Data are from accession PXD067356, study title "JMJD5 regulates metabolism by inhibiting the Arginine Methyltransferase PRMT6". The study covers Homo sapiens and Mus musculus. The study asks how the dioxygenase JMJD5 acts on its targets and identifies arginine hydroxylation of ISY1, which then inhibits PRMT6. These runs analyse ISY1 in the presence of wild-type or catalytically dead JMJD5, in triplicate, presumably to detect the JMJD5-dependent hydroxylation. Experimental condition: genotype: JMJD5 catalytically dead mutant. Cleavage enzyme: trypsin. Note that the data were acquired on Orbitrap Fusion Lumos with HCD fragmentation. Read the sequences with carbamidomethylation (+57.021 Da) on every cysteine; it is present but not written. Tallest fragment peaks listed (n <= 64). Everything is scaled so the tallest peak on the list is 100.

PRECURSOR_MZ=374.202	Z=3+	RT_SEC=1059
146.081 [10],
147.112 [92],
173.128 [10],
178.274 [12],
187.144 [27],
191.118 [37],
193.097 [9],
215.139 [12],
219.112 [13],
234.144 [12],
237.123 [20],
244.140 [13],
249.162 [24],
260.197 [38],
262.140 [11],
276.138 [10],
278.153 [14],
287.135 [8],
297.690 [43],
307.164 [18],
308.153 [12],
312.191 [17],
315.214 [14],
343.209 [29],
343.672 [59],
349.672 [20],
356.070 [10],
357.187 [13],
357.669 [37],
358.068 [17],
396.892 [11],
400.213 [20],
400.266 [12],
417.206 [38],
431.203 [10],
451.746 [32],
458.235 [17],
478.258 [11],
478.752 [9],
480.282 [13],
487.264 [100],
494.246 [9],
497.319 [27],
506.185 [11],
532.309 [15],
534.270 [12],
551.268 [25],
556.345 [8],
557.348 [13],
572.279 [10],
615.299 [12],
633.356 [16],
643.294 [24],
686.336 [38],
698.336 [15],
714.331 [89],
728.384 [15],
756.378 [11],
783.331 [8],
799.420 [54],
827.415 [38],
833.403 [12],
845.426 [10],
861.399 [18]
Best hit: FAERHGYIK
Match confidence: 99%
Explained intensity: 31% | Precursor neutral mass: 1119.584 Da | Peptide ends: one end was not made by the enzyme | Residues whose order the peaks leave open: E3-H5
Fragment annotation: y1 +K at 147.112, y2 +I at 260.197, y4 +GY at 480.282, y7^2+ +ERH at 451.746, y8^2+ +A at 487.264, b2 +FA at 219.112, b6 at 698.336, b6^2+ at 349.672, b7 +Y at 861.399, b7^2+ at 431.203, y8-H2O^2+ at 478.258, y8-NH3^2+ at 478.752, a2 at 191.118, a7 at 833.403, AER internal at 357.187, AERH internal at 494.246